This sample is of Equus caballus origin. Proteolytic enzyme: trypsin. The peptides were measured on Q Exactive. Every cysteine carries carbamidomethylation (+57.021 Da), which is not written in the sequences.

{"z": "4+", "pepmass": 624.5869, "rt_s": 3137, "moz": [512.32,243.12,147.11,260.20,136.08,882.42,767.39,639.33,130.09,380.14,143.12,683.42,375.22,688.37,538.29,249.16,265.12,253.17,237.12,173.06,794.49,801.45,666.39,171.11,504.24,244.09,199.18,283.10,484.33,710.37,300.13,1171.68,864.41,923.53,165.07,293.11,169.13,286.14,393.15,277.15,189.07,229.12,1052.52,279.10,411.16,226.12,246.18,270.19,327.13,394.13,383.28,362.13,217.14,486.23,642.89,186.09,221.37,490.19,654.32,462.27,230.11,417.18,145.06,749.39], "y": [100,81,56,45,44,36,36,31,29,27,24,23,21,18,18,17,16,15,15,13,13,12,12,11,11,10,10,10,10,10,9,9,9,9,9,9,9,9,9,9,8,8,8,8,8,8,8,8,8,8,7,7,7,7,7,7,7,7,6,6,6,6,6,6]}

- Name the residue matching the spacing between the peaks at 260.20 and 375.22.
  For a gap of 115.02, the match is aspartate (D), with residue mass 115.03.

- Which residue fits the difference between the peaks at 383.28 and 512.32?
  That is a gap of 129.04, so it matches glutamate (E) (residue mass 129.04).

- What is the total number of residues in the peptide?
  22 residues long.

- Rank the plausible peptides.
  LRLEPGKEYLIMGLDGATYDLK - firm, 99%

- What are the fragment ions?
  130.09 is y1-17, 136.08 is immonium Y, 143.12 is int GL-28, 145.06 is int DG-28, 147.11 is y1, 171.11 is int GL, 173.06 is int DG, 189.07 is int MG, 229.12 is int LD, 230.11 is int GAT, 237.12 is int TY-28, 244.09 is int DGA, 249.16 is int YL-28, 253.17 is b2-17, 260.20 is y2, 265.12 is int TY, 270.19 is b2, 277.15 is int YL, 279.10 is int YD, 286.14 is int GLD, 293.11 is int EY, 362.13 is int TYD-18, 375.22 is y3, 380.14 is int TYD, 383.28 is b3, 417.18 is int MGLD, 462.27 is b8^2+, 484.33 is a4, 512.32 is b4, 538.29 is y4, 639.33 is y5, 666.39 is b6, 688.37 is int PGKEYL, 710.37 is y6, 749.39 is y7-18, 767.39 is y7, 794.49 is b7, 864.41 is y8-18, 882.42 is y8, 923.53 is b8, 1052.52 is y10

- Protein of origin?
  C4a anaphylatoxin (LOC100059239, A0A9L0R7H5), residues 1675 to 1696.